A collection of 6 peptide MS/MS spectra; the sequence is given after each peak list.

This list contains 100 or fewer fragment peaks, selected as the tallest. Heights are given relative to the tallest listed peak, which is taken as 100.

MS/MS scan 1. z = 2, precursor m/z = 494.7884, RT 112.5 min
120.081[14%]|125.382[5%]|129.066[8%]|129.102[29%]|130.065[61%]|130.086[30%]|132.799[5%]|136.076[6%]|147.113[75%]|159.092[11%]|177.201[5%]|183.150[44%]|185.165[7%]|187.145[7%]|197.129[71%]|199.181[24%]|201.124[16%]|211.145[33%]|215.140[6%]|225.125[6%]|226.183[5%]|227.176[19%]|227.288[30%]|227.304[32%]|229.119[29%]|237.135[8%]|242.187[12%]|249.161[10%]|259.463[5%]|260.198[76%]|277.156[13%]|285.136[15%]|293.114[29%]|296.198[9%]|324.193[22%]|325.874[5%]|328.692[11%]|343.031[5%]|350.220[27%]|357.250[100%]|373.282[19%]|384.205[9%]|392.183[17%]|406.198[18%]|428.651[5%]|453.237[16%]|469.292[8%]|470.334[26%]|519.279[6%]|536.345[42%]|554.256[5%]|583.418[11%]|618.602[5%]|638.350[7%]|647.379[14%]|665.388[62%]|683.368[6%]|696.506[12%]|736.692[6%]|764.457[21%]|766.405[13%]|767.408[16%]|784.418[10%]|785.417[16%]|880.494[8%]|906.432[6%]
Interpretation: [Gln->pyro-Glu]-QIVEYILK
Estimated probability: 0.99
Explained peaks: y_2+ (260.20) | y_1+ (147.11) | a_2+ (197.13) | y_5+ (665.39) | y_4+ (536.35) | y_1-NH3+ (130.09) | y_1-H2O+ (129.10) | b_3+ (324.19) | y_6+ (764.46) | y_3+ (373.28) | internal-EYI (406.20) | internal-VEY (392.18) | b_4+ (453.24) | y_5-H2O+ (647.38) | y_2-H2O+ (242.19) | a_3+ (296.20) | internal-EYIL (519.28) | imm(Y) (136.08) | b_2+ (225.13)

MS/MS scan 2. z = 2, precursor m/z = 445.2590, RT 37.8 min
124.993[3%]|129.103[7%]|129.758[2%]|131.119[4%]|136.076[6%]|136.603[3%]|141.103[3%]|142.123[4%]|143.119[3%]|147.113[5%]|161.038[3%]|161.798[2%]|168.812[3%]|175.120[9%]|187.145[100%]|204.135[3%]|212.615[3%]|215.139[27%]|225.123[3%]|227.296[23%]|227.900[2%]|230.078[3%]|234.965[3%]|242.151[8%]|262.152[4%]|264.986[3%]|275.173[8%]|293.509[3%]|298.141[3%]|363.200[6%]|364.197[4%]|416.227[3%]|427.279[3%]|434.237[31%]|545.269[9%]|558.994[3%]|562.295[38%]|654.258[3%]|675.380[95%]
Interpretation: TILQATSR
Estimated probability: 0.99
Explained peaks: a_2+ (187.15) | y_6+ (675.38) | y_5+ (562.30) | y_4+ (434.24) | b_2+ (215.14) | y_1+ (175.12) | y_5-NH3+ (545.27) | internal-LQ (242.15) | y_3+ (363.20) | y_2+ (262.15) | y_4-H2O+ (416.23)

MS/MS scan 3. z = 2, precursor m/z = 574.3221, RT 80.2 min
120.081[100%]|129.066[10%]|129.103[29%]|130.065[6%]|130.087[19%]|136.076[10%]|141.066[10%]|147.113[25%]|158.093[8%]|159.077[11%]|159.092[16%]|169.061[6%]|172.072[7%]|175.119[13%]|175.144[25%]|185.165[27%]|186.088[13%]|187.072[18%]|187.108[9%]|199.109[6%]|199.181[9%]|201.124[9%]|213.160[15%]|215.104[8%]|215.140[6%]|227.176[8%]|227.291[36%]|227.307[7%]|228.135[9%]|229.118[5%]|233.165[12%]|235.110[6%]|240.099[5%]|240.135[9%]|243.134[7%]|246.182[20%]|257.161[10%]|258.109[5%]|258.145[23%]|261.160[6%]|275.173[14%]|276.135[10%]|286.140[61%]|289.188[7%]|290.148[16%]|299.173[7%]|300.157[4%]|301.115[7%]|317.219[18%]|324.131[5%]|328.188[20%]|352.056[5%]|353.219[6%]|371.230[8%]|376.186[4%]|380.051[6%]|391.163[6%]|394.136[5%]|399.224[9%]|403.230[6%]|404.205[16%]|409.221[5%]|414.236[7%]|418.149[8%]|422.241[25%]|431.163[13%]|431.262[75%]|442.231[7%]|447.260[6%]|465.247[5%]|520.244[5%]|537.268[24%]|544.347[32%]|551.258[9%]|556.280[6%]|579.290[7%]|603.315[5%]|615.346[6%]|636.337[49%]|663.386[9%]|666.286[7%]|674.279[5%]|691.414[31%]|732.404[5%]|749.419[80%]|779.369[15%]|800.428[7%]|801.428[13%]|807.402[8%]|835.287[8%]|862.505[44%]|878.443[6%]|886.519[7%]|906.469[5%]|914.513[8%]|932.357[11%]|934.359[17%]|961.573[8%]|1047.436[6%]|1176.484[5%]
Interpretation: ADVILVDFQK
Estimated probability: 0.99
Explained peaks: imm(F) (120.08) | y_6+ (749.42) | b_3+ (286.14) | y_5+ (636.34) | y_7+ (862.51) | y_1-H2O+ (129.10) | y_1+ (147.11) | y_3+ (422.24) | y_4+ (537.27) | a_3+ (258.15) | internal-DVI (328.19) | y_1-NH3+ (130.09) | b_2+ (187.07) | y_2+ (275.17) | a_2+ (159.08) | y_2-H2O+ (257.16) | b_4+ (399.22) | a_4+ (371.23) | y_8+ (961.57) | internal-DFQ (391.16) | b_2-H2O+ (169.06) | y_4-NH3+ (520.24)

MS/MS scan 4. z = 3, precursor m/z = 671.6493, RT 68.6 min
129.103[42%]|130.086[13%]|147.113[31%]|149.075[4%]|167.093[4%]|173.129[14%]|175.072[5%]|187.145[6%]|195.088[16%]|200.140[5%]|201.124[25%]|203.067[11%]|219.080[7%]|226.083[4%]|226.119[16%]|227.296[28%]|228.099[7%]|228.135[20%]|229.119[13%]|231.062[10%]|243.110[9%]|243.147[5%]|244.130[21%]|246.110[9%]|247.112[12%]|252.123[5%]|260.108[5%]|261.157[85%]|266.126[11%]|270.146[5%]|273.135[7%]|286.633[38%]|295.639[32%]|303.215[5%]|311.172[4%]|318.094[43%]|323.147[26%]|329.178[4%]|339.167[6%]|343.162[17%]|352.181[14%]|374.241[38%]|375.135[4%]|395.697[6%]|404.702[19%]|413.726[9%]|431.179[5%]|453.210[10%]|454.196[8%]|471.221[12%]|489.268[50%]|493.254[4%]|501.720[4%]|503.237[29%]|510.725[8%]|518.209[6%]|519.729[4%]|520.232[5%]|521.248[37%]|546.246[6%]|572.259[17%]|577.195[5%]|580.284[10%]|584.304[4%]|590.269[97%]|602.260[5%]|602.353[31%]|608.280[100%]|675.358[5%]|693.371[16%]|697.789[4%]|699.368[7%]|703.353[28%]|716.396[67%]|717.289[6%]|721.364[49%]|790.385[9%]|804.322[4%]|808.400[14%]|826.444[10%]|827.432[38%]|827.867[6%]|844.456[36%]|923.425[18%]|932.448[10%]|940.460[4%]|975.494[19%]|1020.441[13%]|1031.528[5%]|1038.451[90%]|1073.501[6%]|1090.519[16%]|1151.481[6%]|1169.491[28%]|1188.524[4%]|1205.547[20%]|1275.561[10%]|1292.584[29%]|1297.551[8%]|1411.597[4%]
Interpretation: HGAGPTSLSDDMQNLDINK
Estimated probability: 0.99
Explained peaks: b_7+ (608.28) | b_7-H2O+ (590.27) | b_11+ (1038.45) | y_2+ (261.16) | y_6+ (716.40) | y_4+ (489.27) | b_8+ (721.36) | internal-SDD (318.09) | y_1-H2O+ (129.10) | y_3+ (374.24) | y_7-NH3+ (827.43) | b_6+ (521.25) | y_7+ (844.46) | b_7-H2O++ (295.64) | y_5+ (602.35) | y_1+ (147.11) | y_11+ (1292.58) | b_6-H2O+ (503.24) | b_8-H2O+ (703.35) | b_12+ (1169.49) | b_4+ (323.15) | internal-SL (201.12) | y_2-NH3+ (244.13) | internal-NL (228.14) | y_10+ (1205.55) | y_8+ (975.49) | b_9++ (404.70) | b_10+ (923.43) | internal-NLD (343.16) | internal-AGP (226.12) | a_8+ (693.37) | b_2+ (195.09) | y_9+ (1090.52) | b_8-H2O++ (352.18) | internal-SL-CO (173.13) | b_9+ (808.40) | y_1-NH3+ (130.09) | b_11-H2O+ (1020.44) | internal-LD (229.12) | internal-QNLD (471.22) | internal-SD (203.07) | b_3+ (266.13) | b_10-H2O++ (453.21) | a_7+ (580.28) | internal-DD (231.06) | y_11-NH3+ (1275.56) | y_7-H2O+ (826.44) | b_9-H2O+ (790.39) | y_7-H2O++ (413.73) | internal-QN (243.11) | b_13+ (1297.55) | b_11-H2O++ (510.73) | y_6-NH3+ (699.37) | b_9-H2O++ (395.70) | b_12-H2O+ (1151.48) | y_9-NH3+ (1073.50) | internal-NL-CO (200.14) | b_6-H2O++ (252.12) | internal-MQ (260.11) | internal-SD-CO (175.07) | y_2-H2O+ (243.15) | b_11++ 13C (520.23) | internal-LSDD (431.18) | b_11++ (519.73) | internal-DMQ (375.14) | a_6+ (493.25) | b_14+ (1411.60) | y_10-NH3+ (1188.52) | b_14-NH3++ (697.79) | a_2+ (167.09)

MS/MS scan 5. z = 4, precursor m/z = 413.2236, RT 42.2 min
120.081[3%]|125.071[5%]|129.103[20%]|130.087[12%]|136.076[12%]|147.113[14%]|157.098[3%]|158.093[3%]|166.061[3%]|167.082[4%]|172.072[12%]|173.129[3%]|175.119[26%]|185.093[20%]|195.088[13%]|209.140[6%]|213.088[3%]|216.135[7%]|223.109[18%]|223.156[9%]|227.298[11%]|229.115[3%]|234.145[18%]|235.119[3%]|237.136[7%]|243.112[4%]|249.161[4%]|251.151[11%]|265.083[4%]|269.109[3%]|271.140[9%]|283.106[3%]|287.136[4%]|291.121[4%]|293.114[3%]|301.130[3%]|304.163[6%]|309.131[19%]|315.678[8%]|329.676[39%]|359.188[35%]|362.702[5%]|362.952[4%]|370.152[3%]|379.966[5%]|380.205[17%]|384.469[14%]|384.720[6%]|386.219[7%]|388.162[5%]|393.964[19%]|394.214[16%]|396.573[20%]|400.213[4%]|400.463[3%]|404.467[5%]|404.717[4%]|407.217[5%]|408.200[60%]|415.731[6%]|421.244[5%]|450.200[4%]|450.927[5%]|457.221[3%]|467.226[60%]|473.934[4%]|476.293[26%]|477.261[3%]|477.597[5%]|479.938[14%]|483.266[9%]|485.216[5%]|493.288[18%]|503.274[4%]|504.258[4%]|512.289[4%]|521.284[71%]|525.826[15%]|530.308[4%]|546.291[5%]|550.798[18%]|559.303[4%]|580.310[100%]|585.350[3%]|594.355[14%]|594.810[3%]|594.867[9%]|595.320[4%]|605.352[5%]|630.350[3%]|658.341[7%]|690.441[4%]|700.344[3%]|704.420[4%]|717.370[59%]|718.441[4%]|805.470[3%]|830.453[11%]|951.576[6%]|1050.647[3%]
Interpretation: DPSYHVTLRPHISK
Estimated probability: 0.99
Explained peaks: y_8++ (476.29) | y_1-H2O+ (129.10) | a_2+ (185.09) | y_10+++ (396.57) | y_2+ (234.15) | y_9++ (525.83) | y_10++ (594.36) | y_12+++ (479.94) | y_13++++ (384.47) | y_1+ (147.11) | imm(Y) (136.08) | y_1-NH3+ (130.09) | y_2-H2O+ (216.14) | y_8+ (951.58) | y_13++++ 13C (384.72) | y_11+++ (450.93) | y_13+++ (512.29) | y_9+ (1050.65) | y_10-H2O++ (585.35) | b_2+ (213.09) | b_8++ (457.22)

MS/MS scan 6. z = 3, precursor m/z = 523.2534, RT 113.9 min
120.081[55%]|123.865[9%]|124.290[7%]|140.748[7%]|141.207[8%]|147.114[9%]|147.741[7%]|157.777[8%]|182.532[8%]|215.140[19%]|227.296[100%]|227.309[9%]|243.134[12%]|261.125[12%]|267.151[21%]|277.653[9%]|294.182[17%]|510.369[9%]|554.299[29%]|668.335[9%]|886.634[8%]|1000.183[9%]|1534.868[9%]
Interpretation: LEFFFDTNPYFK
Estimated probability: 0.90
Explained peaks: imm(F) (120.08) | y_4+ (554.30) | a_2+ (215.14) | y_2+ (294.18) | b_2+ (243.13) | internal-PY (261.13) | y_1+ (147.11) | y_4++ (277.65)

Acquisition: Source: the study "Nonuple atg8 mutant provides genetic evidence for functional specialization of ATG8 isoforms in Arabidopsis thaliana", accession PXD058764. The analysed material came from Arabidopsis thaliana. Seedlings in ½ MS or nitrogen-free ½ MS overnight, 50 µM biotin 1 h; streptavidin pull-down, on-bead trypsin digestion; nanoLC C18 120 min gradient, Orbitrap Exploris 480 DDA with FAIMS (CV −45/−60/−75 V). Conditions of this sample: strain: Col-0; material: seedlings, 7-day-old; extract: streptavidin pull-down of biotinylated proteins, on-bead trypsin digest. Protein digestion was performed with trypsin. Fragmentation: HCD; instrument: Orbitrap Exploris 480.